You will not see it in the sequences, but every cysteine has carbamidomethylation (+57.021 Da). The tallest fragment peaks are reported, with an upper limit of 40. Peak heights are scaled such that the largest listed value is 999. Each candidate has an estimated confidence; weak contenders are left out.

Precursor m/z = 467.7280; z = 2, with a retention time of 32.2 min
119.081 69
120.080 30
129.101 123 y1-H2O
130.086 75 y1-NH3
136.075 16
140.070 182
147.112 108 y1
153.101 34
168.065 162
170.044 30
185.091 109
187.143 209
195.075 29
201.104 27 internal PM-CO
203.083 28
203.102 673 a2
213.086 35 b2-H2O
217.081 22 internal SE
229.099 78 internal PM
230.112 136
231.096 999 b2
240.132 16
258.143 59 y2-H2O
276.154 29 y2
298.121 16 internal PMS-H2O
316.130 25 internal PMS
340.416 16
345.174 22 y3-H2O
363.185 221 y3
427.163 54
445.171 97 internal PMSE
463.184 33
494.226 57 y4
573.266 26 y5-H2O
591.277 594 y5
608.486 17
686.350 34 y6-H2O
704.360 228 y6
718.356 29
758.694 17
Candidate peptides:
  TQ[+0.9840]IPMSEK | firm, 99%
PTMs: deamidation on Q2; Molecular formula: C39H67N9O15S; Calculated monoisotopic mass: 933.4477 Da; Error: -6.7 ppm; Cleavages seen: 6 of 7; Protein match: Ras association domain-containing protein 6 (RASSF6, Q6ZTQ3); Protein's organism: Homo sapiens; Residues the ladder does not order: T1-Q2

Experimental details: The sample was taken from Homo sapiens. Protease for the digest: trypsin. The experiment used HCD for fragmentation.